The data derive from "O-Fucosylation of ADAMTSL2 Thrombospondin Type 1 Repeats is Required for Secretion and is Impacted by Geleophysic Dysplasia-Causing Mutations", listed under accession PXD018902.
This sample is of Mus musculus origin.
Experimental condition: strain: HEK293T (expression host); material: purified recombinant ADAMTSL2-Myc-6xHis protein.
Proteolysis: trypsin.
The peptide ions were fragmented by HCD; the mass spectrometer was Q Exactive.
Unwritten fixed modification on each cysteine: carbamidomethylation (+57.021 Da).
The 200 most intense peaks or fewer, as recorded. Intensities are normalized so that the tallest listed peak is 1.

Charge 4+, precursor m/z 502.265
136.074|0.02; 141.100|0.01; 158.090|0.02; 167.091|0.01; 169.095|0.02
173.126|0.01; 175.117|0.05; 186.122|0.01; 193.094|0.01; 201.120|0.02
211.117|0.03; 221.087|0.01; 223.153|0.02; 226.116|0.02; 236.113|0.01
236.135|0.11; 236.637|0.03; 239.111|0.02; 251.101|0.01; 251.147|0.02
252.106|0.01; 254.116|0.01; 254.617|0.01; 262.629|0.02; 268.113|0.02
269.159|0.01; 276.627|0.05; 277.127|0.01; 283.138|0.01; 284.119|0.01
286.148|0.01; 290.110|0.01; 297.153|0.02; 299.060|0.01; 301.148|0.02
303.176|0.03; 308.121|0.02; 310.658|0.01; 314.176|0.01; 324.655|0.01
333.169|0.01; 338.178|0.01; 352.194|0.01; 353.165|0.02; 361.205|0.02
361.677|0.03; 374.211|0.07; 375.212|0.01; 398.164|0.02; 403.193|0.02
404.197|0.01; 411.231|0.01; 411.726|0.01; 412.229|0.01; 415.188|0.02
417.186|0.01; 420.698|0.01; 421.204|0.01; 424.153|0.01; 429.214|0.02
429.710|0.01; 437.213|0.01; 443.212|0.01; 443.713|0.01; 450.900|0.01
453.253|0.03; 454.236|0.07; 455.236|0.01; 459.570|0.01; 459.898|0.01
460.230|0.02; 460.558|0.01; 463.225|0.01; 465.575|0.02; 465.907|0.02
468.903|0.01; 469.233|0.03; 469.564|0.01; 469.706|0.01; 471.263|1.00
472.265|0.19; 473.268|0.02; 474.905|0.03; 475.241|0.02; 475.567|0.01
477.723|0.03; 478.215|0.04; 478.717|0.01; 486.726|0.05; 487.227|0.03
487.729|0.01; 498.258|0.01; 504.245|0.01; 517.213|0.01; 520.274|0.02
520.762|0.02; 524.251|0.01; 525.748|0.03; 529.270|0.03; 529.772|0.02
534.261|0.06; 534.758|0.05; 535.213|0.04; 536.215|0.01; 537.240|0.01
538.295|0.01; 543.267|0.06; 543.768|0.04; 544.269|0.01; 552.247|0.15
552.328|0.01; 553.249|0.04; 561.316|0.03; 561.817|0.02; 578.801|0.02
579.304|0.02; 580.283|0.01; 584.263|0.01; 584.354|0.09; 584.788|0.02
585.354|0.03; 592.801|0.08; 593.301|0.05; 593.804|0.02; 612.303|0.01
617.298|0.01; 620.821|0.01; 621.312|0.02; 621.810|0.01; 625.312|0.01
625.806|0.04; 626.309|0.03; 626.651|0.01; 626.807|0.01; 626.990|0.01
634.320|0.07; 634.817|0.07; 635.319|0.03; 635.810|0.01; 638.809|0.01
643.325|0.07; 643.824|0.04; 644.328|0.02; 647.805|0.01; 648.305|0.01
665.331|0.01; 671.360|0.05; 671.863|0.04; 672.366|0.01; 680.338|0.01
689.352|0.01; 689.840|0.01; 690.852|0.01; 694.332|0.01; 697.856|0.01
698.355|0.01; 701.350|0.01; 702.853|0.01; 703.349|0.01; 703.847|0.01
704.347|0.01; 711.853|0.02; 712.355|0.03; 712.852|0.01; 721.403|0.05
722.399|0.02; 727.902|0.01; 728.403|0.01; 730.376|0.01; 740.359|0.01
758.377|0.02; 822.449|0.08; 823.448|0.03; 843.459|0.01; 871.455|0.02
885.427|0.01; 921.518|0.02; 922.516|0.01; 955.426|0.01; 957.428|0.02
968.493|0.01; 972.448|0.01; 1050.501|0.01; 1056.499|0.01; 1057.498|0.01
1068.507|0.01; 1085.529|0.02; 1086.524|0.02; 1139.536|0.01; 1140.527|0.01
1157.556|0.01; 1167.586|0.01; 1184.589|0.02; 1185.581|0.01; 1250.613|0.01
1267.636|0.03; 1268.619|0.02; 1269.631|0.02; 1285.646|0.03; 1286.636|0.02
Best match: KGN(deam)NHLGYSLVTHIPAGAR
P(correct): 85%
Not ruled out: KGNN(deam)HLGYSLVTHIPAGAR (prob. 10%)
The doubt is over which residue is modified.
Chemical formula: C88H140N28O26
Share of listed intensity explained: 75%
Backbone bonds with an ion: 17 of 18
Measured neutral mass: 2005.031 Da
What each peak is (first sequence):
175.117: y1
303.176: y3
374.211: y4
471.263: y5
236.135: y5++
721.403: y7
361.205: y7++
822.449: y8
411.726: y8++
921.518: y9
561.316: y11++
671.360: y13++
727.902: y14++
626.651: y18+++
186.122: b2
301.148: b3
415.188: b4
552.247: b5
276.627: b5++
665.331: b6
333.169: b6++
361.677: b7++
443.212: b8++
972.448: b9
486.726: b9++
1085.529: b10
543.267: b10++
1184.589: b11
592.801: b11++
1285.646: b12
643.325: b12++
429.214: b12+++
711.853: b13++
474.905: b13+++
158.090: y1-NH3
286.148: y3-NH3
454.236: y5-NH3
169.095: b2-NH3
283.138: b3-H2O
284.119: b3-NH3
398.164: b4-NH3
268.113: b5-NH3++
324.655: b6-NH3++
353.165: b7-NH3++
955.426: b9-NH3
477.723: b9-H2O++
478.215: b9-NH3++
1068.507: b10-NH3
534.261: b10-H2O++
1267.636: b12-H2O
1268.619: b12-NH3
634.320: b12-H2O++
634.817: b12-NH3++
702.853: b13-H2O++
524.251: a5
173.126: SL-CO internal
201.120: SL internal
211.117: TH-CO internal
223.153: HL-CO internal
226.116: PAG internal
239.111: TH internal
251.101: YS internal
251.147: HL internal
252.106: NH internal
290.110: GYS-H2O internal
297.153: PAGA internal
308.121: GYS internal
338.178: VTH internal
352.194: THI internal
421.204: LGYS internal
424.153: GN(deam)NH internal
136.074: imm Y
236.637: y5++ 13C
277.127: b5++ 13C
375.212: y4 13C
443.713: b8++ 13C
455.236: y5-NH3 13C
472.265: y5 13C
473.268: y5 13C2
475.241: b13+++ 13C
478.717: b9-NH3++ 13C
487.227: b9++ 13C
487.729: b9++ 13C2
543.768: b10++ 13C
544.269: b10++ 13C2
553.249: b5 13C
561.817: y11++ 13C
593.301: b11++ 13C
593.804: b11++ 13C2
626.990: y18+++ 13C
635.319: b12-NH3++ 13C
643.824: b12++ 13C
644.328: b12++ 13C2
671.863: y13++ 13C
672.366: y13++ 13C2
712.355: b13++ 13C
712.852: b13++ 13C2
728.403: y14++ 13C
823.448: y8 13C
922.516: y9 13C
1086.524: b10 13C
1269.631: b12-NH3 13C